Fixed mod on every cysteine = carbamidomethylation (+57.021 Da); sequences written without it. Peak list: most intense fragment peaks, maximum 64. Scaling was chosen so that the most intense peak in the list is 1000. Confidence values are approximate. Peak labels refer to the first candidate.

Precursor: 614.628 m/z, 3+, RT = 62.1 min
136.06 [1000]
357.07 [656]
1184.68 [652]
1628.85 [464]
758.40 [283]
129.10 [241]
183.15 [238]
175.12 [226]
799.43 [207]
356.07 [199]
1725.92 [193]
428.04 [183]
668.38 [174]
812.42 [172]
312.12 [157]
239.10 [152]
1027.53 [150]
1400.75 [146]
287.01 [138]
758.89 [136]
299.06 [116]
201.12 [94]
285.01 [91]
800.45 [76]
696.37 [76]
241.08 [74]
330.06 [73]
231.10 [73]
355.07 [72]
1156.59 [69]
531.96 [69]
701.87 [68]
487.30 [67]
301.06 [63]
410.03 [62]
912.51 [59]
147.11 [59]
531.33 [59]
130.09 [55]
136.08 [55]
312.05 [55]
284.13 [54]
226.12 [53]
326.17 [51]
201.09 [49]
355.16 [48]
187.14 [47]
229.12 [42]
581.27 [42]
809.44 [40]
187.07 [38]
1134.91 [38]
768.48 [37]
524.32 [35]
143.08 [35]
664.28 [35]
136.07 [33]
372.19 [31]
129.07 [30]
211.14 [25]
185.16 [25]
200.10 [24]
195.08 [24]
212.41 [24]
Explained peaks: 175.12 (y1); 231.10 (a2); 241.08 (b2-H2O); 312.12 (b3-H2O); 531.33 (y5); 668.38 (y6); 799.43 (y7); 912.51 (y8); 1027.53 (y9); 1156.59 (y10)
Sequence: EEAAEGVEDIMHTLAAR 90%
Modifications: none | Molecular formula: C76H124N22O29S | Share of listed intensity explained: 15% | Cleavages seen: 7 of 16 | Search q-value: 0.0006 | Measured neutral mass: 1840.862 Da | Order taken from the database: E1-V7, T13-A16

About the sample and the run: The peptides result from digestion with trypsin.